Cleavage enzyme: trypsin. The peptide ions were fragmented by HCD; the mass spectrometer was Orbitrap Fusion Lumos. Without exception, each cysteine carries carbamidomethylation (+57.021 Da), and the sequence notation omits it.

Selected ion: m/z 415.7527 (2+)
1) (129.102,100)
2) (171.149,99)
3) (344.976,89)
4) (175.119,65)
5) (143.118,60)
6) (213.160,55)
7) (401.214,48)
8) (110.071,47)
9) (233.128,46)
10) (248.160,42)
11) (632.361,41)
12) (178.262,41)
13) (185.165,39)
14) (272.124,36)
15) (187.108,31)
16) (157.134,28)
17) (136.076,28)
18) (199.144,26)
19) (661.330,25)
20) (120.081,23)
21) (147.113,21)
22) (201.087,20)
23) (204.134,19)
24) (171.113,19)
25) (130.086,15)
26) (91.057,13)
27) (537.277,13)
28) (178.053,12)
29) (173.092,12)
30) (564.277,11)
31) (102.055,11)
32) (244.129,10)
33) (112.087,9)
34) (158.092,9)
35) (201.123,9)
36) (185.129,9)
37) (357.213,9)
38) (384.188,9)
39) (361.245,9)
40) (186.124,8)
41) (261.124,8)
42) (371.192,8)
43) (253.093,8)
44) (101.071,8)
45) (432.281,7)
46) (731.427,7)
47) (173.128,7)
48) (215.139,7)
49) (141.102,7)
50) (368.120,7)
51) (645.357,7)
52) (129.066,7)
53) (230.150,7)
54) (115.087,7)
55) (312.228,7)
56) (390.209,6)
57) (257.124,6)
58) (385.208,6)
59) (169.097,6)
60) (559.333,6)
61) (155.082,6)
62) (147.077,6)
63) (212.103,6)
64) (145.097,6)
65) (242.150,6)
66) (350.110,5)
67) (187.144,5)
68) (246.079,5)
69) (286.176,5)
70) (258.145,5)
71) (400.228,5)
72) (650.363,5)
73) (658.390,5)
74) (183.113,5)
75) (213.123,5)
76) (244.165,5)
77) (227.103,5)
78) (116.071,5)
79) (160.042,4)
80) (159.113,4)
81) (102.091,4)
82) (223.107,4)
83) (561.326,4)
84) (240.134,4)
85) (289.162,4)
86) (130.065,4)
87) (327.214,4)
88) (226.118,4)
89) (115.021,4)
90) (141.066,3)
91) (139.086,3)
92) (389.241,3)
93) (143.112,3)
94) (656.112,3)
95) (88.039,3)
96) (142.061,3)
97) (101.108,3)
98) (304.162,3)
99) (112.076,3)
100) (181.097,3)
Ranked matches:
- VVAEAITK, 99%
PTMs: none
Calculated mass: 829.4909 Da
Precursor mass error: -0.1 ppm
Cleavages seen: 7 of 7
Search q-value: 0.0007
Neutral mass: 829.491 Da
Fragment assignments:
101.11	Imm-K
102.06	Imm-E
129.10	y1-H2O
130.09	y1-NH3
147.11	y1
171.15	a2
199.14	b2
230.15	y2-H2O
248.16	y2
357.21	y7-H2O++
361.25	y3
432.28	y4
561.33	y5
632.36	y6
731.43	y7